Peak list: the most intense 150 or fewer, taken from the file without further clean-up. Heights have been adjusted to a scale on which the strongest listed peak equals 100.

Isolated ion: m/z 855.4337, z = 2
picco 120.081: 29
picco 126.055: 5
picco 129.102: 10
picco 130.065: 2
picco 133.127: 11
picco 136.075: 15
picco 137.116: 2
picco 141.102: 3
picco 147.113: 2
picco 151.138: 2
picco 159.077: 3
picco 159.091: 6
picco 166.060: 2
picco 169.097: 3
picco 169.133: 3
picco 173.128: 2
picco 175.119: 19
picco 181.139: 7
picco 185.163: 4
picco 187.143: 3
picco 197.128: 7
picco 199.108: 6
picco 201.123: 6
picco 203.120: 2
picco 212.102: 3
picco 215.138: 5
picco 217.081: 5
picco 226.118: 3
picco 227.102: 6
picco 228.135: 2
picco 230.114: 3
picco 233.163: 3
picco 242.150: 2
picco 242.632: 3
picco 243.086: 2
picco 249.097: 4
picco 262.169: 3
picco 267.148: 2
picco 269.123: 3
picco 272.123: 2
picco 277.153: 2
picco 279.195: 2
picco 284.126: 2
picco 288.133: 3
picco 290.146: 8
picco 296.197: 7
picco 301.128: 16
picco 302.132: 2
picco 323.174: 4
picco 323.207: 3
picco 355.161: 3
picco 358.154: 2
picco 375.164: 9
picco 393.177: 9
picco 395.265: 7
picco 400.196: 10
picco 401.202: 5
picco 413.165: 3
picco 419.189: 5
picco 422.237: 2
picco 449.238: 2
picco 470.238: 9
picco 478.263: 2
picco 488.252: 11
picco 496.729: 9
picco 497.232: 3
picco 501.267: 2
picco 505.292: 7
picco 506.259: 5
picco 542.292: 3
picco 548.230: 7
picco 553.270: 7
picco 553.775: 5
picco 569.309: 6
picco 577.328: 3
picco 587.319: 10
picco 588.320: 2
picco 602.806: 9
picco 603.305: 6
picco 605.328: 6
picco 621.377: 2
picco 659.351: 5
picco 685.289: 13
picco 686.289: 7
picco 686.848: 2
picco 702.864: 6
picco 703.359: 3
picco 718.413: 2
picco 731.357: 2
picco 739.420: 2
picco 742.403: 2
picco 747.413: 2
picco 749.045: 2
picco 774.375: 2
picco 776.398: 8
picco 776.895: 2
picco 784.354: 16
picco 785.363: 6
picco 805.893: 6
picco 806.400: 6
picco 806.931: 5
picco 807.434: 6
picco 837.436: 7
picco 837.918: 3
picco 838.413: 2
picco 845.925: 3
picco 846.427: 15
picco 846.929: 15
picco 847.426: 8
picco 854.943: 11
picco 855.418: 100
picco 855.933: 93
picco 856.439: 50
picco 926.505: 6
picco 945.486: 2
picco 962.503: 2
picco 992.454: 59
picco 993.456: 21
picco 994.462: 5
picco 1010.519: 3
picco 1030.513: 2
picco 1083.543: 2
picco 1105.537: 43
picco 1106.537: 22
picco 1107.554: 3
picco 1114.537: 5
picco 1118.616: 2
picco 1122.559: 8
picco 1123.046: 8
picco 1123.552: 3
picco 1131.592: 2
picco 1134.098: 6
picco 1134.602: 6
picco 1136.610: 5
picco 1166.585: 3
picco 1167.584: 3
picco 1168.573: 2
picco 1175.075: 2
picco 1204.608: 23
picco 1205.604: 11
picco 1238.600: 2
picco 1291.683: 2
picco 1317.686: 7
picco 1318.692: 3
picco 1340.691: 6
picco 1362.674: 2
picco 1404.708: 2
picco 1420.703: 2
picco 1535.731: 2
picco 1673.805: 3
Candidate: GTFSLVIHAVHEEDR
Assignment confidence: 99%
PTMs: none
Calculated monoisotopic mass: 1708.8533 Da
Error: -0.3 ppm
Bond coverage: 12 of 14
Protein: Myosin light chain kinase, smooth muscle (MYLK, Q15746)
Position in protein: 87-101
Neutral mass: 1708.853 Da
Order not shown by the fragments: G1-T2, H8-A9
Peak labels:
- 120.081: immonium F
- 159.077: b2
- 173.128: internal SL-28
- 175.119: y1
- 201.123: internal SL
- 288.133: b3-18
- 290.146: y2
- 375.164: b4-18
- 393.177: b4
- 419.189: y3
- 449.238: internal TFSL
- 478.263: a5
- 488.252: b5-18
- 496.729: y8^2+
- 497.232: y8^2+ isotope
- 506.259: b5
- 548.230: y4
- 553.270: y9^2+
- 553.775: y9^2+ isotope
- 587.319: b6-18
- 588.320: b6-18 isotope
- 602.806: y10^2+
- 603.305: y10^2+ isotope
- 605.328: b6
- 659.351: y11^2+
- 685.289: y5
- 686.289: y5 isotope
- 702.864: y12^2+
- 718.413: b7
- 776.398: y13^2+
- 776.895: y13^2+ isotope
- 784.354: y6
- 785.363: y6 isotope
- 846.427: p-18^2+
- 846.929: p-18^2+ isotope
- 847.426: p-18^2+ 2nd isotope
- 926.505: b9
- 992.454: y8
- 993.456: y8 isotope
- 994.462: y8 2nd isotope
- 1105.537: y9
- 1106.537: y9 isotope
- 1204.608: y10
- 1205.604: y10 isotope
- 1291.683: b12
- 1317.686: y11
- 1318.692: y11 isotope
- 1404.708: y12
- 1420.703: b13
- 1535.731: b14

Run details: The sample originates from Homo sapiens. Conditions of this sample: strain: HCA2-hTert; material: primary fibroblasts; genotype: ATG5 knockout; treatment: heavy SILAC labeling (13C6 Arg, 13C6 Lys); time: 4 days of labeling; medium: SILAC MEM with 15% dialyzed FBS; setting: confluent quiescent culture; fraction: 4. Digestion was done with trypsin. Note that fragmentation was by HCD.